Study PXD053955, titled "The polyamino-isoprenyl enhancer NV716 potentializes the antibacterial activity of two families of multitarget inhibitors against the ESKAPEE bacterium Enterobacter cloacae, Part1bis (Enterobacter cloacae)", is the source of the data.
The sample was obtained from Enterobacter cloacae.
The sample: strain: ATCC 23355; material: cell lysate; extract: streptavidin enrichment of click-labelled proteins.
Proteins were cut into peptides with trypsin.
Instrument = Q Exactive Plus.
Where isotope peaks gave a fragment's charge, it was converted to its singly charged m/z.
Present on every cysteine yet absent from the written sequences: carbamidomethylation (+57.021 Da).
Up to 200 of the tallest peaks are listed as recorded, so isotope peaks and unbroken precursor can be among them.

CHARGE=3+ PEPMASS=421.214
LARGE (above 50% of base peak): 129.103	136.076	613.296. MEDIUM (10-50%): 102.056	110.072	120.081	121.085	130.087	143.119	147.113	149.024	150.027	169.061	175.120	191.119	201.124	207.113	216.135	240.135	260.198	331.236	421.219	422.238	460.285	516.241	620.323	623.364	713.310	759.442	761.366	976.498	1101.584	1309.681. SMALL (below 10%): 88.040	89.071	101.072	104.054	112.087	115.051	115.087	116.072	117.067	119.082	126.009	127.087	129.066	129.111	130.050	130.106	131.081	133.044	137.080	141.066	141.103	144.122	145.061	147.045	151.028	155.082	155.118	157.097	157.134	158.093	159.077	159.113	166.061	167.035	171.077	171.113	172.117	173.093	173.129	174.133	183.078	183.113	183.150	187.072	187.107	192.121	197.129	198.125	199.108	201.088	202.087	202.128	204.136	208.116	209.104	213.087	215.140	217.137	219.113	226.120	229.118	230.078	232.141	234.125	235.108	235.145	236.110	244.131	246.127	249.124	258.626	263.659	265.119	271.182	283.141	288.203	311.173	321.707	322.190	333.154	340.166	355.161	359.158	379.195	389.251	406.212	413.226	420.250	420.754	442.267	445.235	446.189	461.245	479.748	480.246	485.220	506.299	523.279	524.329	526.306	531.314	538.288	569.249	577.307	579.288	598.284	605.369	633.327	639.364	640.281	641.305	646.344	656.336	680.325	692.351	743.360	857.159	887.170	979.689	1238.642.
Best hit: EGVSKDDAEALK (confidence 99%)
Formula: C52H88N14O22
Cleavages seen: 9 of 11
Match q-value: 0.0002
Protein: Large ribosomal subunit protein bL12 (rplL, A0A2T4Y634)
Location: 98-109
Taxon: Enterobacter cloacae
Order not shown by the fragments: E1-G2, A8-E9
Fragment ions:
129.103	y1-H2O
147.113	y1
976.498	y9
713.310	b7-H2O
130.087	y1-NH3
102.056	a1
761.366	y7
331.236	y3
260.198	y2
169.061	b2-H2O
446.189	int SKDD
531.314	y5
445.235	y8++
743.360	y7-H2O
442.267	y4-H2O
480.246	y9-H2O++ iso1
479.748	y9-H2O++
159.077	a2
355.161	b4-H2O
598.284	b6-H2O
187.072	b2
538.288	y10++
226.120	int GVS-H2O
359.158	int KDD
646.344	y6
88.040	immonium D
244.131	int GVS